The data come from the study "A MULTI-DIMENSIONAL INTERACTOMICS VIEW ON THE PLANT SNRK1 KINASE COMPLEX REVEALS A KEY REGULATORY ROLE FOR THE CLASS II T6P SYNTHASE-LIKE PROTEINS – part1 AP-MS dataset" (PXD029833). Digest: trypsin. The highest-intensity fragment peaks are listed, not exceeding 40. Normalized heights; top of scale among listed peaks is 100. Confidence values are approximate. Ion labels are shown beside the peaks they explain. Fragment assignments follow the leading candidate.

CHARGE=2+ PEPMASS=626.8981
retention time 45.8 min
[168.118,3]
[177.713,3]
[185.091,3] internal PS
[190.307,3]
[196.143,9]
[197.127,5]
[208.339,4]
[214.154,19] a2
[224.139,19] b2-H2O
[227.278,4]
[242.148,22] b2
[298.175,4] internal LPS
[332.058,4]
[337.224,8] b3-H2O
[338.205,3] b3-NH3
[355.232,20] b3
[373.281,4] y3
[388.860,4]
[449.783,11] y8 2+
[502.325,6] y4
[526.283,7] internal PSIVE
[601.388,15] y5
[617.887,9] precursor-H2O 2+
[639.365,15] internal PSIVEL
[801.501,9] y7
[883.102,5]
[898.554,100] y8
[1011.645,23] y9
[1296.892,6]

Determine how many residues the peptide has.
Peptide length = 11 residues.

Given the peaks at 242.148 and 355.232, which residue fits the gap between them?
A difference of 113.084 is observed; it matches leucine or isoleucine (L/I), residue mass 113.084.

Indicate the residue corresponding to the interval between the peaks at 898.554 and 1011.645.
Gap 113.091: leucine or isoleucine (L/I), residue mass 113.084.

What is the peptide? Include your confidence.
QLLPSIVELLK (confident)

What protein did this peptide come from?
(thale cress) hypothetical protein (AT9943_LOCUS8433, A0A7G2EF98), residues 316 to 326; the same sequence is also encoded elsewhere (other genes: 4).

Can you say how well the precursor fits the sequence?
Taking 626.8974 as the calculated m/z, the error equals +1.1 ppm.

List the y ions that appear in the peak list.
y3, y4, y5, y7, y8 and y9.

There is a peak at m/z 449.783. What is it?
m/z 449.783 is identified as y8 2+, representing the last 8 residues (PSIVELLK), charge 2+.